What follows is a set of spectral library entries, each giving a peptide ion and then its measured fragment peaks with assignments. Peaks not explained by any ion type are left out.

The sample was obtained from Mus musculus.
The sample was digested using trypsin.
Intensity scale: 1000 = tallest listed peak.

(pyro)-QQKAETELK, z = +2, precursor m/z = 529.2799
101.071/118 Imm-Q
102.055/118 Imm-E
112.040/109 b1
129.102/1000 y1-H2O
130.086/228 y1-NH3
147.113/449 y1
212.103/92 a2
240.098/460 b2
242.186/130 y2-H2O
260.197/282 y2
439.228/122 b4
490.288/92 y4
619.327/121 y5
690.368/259 y6
798.370/155 b7
Chance of being right: 99%